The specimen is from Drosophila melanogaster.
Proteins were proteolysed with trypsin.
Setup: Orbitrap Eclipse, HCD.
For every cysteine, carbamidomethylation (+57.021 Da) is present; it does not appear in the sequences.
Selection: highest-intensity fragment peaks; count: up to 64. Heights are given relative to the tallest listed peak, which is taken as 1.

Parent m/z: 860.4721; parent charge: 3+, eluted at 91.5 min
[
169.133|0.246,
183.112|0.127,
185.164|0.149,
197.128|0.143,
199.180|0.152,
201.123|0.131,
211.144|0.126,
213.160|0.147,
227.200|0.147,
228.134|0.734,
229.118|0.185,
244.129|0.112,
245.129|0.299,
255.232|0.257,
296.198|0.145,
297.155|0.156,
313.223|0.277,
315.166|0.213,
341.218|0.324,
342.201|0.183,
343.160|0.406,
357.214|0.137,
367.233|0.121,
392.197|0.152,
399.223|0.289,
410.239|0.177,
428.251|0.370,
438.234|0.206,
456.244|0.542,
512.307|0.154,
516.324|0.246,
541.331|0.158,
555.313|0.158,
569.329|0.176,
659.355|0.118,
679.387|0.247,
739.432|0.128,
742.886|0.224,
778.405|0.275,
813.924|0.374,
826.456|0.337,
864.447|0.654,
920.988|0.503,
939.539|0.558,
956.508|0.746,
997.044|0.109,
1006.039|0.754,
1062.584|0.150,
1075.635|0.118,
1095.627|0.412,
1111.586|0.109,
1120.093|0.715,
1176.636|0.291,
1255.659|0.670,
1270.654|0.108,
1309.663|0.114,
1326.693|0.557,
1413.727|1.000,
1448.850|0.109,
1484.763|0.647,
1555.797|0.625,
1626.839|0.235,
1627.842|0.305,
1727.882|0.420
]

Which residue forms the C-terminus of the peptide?
K (lysine).

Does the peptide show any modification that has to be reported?
No reportable modification.

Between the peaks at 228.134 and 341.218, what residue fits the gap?
The gap comes to 113.084. The residue that fits is leucine or isoleucine (L/I), residue mass 113.084.

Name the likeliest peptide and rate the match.
GGLIDIVALTAAASACGVLFYRVNK, 99%

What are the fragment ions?
* 185.16 = int. IV-CO
* 201.12 = int. ID-CO
* 213.16 = int. IV
* 228.13 = b3
* 229.12 = int. ID
* 244.13 = y2-NH3
* 313.22 = a4
* 315.17 = int. TAAA
* 341.22 = b4
* 342.20 = int. LID
* 357.21 = int. ALTA
* 399.22 = int. GLID
* 428.25 = a5
* 438.23 = b5-H2O
* 456.24 = b5
* 516.32 = y4
* 541.33 = a6
* 569.33 = b6
* 679.39 = y5
* 739.43 = b8
* 742.89 = y13^2
* 778.41 = y14^2
* 813.92 = y15^2
* 826.46 = y6
* 864.45 = y16^2
* 920.99 = y17^2
* 939.54 = y7
* 956.51 = y18^2
* 997.04 = y19-H2O^2
* 1006.04 = y19^2
* 1062.58 = y20^2
* 1111.59 = y21-NH3^2
* 1120.09 = y21^2
* 1176.64 = y22^2
* 1255.66 = y10
* 1309.66 = y11-NH3
* 1326.69 = y11
* 1413.73 = y12
* 1484.76 = b16
* 1555.80 = y14
* 1626.84 = y15
* 1627.84 = y15+i
* 1727.88 = y16

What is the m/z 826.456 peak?
That's y6 at m/z 826.456, in other words the last 6 residues (FYRVNK), charge 1+.

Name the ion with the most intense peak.
The identity of the m/z 1413.727 peak is y12: the last 12 residues (SACGVLFYRVNK), charge 1+.